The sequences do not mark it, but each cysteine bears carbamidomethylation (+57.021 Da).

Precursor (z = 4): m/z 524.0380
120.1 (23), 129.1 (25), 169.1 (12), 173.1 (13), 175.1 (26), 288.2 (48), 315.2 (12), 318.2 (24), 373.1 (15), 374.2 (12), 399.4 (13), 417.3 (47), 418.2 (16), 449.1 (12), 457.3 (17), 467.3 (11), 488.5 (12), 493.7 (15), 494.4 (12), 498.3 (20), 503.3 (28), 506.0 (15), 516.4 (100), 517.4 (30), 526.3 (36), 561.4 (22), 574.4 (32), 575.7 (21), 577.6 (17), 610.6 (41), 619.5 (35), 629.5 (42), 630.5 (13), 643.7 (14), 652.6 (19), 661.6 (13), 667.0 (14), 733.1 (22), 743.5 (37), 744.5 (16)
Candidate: KKLGSM[Oxidation]TSSDVSLNIVEIR
Conf.: almost certain, 99%
Mods: oxidation on M6
Chemical formula: C88H157N25O31S
Share of listed intensity explained: 53%
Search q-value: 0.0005
Observed mass: 2092.123 Da
Marked peaks:
ion	m/z
y1	175.1
y2	288.2
y3	417.3
y4	516.4
y5	629.5
y5^2+	315.2
y6	743.5
b2^2+	129.1
b10^2+	526.3
b12^2+	619.5
b14^2+	733.1
y4-H2O	498.3
y3 M+1	418.2
y4 M+1	517.4
y5 M+1	630.5

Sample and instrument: Organisms in this study: Rhizobium sp. Leaf68 and Sphingomonas sp. Leaf257. The digesting enzyme was trypsin. MS/MS on Orbitrap Fusion, fragmentation by HCD. Fragment masses are of low resolution, good to about 0.5 m/z.